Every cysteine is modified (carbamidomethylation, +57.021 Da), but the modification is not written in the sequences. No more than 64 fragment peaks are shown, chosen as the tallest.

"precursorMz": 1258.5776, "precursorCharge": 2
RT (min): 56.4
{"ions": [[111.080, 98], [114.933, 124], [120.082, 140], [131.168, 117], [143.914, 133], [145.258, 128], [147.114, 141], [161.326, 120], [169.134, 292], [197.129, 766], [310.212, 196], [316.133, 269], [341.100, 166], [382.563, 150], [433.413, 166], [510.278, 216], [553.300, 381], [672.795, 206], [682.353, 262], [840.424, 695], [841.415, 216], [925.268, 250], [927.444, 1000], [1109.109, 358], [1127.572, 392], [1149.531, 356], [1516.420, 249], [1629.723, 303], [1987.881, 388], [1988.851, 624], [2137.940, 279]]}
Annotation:
m/z 120.082: F immonium
m/z 147.114: y1
m/z 169.134: int(PV-CO)
m/z 197.129: int(PV)
m/z 310.212: int(PVI)
m/z 316.133: b3
m/z 510.278: b5-H2O
m/z 553.300: y5
m/z 682.353: y6
m/z 840.424: y8
m/z 927.444: y9
m/z 1127.572: y11
m/z 1149.531: y21 2+
m/z 1629.723: y15
m/z 1988.851: y18
Candidate: SMPVITEEEEN[Deamidated]ESLSGTEFTASK
Probability: 0.55
Not ruled out: SMPVITEEEENESLSGTEFTASK picked at isotope +1 0.35
Either deamidation, or the instrument picked a heavier isotope.
Protein match: snRNA-activating protein complex subunit 1 (SNAPC1, Q16533)
Residues: 341-363
Species: Homo sapiens
Observed mass: 2515.141 Da

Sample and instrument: The sample comes from Homo sapiens. Frag. method: HCD.